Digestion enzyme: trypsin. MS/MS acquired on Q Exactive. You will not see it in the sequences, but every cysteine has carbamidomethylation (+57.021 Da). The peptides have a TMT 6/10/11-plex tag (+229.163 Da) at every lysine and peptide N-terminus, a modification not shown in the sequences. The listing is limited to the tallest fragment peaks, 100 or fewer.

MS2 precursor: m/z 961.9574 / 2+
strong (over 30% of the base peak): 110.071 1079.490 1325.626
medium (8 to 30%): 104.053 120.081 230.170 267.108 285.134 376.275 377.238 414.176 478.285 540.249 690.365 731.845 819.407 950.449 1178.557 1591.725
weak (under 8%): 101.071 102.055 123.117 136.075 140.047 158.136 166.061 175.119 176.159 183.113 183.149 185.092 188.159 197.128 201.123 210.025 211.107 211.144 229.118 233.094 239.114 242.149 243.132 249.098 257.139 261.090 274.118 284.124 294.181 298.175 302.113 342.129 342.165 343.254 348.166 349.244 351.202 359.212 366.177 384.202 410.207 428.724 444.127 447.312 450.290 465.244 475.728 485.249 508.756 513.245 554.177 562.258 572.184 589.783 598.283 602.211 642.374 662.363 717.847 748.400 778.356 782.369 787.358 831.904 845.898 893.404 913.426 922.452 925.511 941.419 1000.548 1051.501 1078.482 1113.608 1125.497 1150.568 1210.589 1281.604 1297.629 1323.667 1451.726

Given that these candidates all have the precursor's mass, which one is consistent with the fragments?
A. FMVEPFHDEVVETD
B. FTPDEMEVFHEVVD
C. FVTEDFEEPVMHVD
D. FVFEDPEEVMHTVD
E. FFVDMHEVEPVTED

Chosen: B (FTPDEMEVFHEVVD). b and y ions matched to peaks: 1 for A, 12 for B, 2 for C, 2 for D and 1 for E.

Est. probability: 0.99
Fragment annotation:
102.055	E immonium
104.053	M immonium
110.071	H immonium
120.081	F immonium
201.123	internal-EV-CO
211.107	internal-EV-H2O
229.118	internal-EV
230.170	cleaved tag
233.094	internal-EM-CO
239.114	internal-HE-CO
249.098	internal-HE-H2O
257.139	internal-FH-CO
261.090	internal-EM
267.108	internal-HE
285.134	internal-FH
342.129	internal-PDE
348.166	internal-HEV-H2O
349.244	a1
366.177	internal-HEV
377.238	b1
384.202	internal-VFH
414.176	internal-FHE
450.290	a2
465.244	internal-HEVV
478.285	b2
513.245	internal-EVFH
598.283	y5
602.211	internal-PDEME
690.365	b4
731.845	b10++
787.358	b11-H2O++
819.407	b5
845.898	b12++
922.452	a6
950.449	b6
1051.501	a7
1079.490	b7
1150.568	a8
1178.557	b8
1297.629	a9
1325.626	b9
1591.725	b11